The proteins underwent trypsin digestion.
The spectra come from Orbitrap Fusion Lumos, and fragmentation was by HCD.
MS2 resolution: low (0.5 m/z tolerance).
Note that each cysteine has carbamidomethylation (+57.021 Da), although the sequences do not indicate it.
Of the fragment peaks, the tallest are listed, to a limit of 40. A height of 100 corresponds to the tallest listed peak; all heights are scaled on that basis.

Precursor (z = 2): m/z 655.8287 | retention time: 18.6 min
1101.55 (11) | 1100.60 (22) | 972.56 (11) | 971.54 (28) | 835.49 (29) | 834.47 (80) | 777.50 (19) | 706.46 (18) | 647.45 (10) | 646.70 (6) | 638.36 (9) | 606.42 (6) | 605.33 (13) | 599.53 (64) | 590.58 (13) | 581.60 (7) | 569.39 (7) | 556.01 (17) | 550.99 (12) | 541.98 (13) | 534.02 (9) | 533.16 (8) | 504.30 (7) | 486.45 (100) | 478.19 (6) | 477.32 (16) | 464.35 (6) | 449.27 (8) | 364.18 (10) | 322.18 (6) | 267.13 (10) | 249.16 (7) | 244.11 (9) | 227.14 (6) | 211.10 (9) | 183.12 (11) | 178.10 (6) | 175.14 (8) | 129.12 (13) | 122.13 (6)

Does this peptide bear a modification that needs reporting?
None to report.

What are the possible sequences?
LPEHGATTTNNR
How sure: 0.99
Next best: none close

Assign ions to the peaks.
175.14 [y(1)], 504.30 [y(4)], 777.50 [y(7)], 834.47 [y(8)], 971.54 [y(9)], 486.45 [y(9)++], 1100.60 [y(10)], 550.99 [y(10)++], 599.53 [y(11)++], 211.10 [b(2)], 477.32 [b(4)], 541.98 [y(10)-H2O++], 590.58 [y(11)-H2O++], 322.18 [b(3)-H2O], 183.12 [a(2)], 449.27 [a(4)], 605.33 [y(5) or b(6)], 706.46 [y(6) or b(7)], 478.19 [b(4) isotope], 835.49 [y(8) isotope], 972.56 [y(9) isotope], 1101.55 [y(10) isotope]